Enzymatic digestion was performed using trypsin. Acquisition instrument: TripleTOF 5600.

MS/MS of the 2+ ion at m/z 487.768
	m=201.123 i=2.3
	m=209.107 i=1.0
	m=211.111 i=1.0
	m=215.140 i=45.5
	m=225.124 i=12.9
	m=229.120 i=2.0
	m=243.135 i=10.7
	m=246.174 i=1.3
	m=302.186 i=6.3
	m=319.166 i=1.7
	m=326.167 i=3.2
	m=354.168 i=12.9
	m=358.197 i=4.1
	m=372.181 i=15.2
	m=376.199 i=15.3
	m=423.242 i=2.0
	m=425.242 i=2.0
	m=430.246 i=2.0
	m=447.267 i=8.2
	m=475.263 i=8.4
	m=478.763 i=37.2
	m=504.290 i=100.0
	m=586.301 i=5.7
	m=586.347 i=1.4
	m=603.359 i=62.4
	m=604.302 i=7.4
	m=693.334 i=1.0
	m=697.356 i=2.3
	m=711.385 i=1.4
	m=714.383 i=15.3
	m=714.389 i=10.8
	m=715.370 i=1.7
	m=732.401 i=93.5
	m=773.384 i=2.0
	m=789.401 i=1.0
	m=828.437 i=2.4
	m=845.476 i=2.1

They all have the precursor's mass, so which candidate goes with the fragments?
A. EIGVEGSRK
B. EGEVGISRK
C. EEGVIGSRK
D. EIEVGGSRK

The answer is D.

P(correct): 99%
Matched peaks: EV-CO internal (201.123) | a2 (215.140) | b2-H2O (225.124) | EV internal (229.120) | b2 (243.135) | y6 2+ (302.186) | b3-H2O (354.168) | y7-NH3 2+ (358.197) | b3 (372.181) | y8 2+ (423.242) | y4-NH3 (430.246) | y4 (447.267) | parent-H2O 2+ (478.763) | y5 (504.290) | y6 (603.359) | y7-H2O (714.389) | y7-NH3 (715.370) | y7 (732.401) | b8 (828.437) | y8 (845.476)